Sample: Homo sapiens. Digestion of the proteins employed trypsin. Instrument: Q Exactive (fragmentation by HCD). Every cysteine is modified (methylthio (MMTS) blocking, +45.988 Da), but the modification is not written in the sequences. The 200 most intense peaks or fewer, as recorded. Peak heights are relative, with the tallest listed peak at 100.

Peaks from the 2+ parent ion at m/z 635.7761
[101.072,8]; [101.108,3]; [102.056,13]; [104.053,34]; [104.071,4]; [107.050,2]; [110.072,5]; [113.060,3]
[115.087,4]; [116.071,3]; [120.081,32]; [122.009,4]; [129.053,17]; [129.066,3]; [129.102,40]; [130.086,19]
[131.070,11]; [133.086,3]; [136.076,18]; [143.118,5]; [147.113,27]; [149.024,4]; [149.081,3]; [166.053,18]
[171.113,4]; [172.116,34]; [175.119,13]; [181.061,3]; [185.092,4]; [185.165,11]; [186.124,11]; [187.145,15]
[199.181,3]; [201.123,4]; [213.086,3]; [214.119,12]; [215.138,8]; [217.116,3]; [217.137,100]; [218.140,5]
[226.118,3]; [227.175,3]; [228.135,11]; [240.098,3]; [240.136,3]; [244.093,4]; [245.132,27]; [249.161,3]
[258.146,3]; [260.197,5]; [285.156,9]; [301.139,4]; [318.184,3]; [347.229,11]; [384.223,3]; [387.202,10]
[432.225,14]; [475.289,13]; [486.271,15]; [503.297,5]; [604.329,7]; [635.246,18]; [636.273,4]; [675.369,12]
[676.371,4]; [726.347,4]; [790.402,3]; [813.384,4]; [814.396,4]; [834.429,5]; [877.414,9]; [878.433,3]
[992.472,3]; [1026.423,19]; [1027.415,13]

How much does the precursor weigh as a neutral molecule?
1269.538 Da [(m/z − 1.00728) × 2].

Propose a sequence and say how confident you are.
MLCSN(+0.98)AEGASLK, probability 0.99

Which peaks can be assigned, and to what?
147.11: y1 | 260.20: y2 | 347.23: y3 | 475.29: y5 | 604.33: y6 | 675.37: y7 | 790.40: y8 | 1026.42: y10 | 245.13: b2 | 129.10: y1-H2O | 130.09: y1-NH3 | 217.14: a2 | 101.11: immonium K | 102.06: immonium E | 104.05: immonium M | 218.14: a2 M+1 | 676.37: y7 M+1

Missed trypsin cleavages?
The peptide contains none.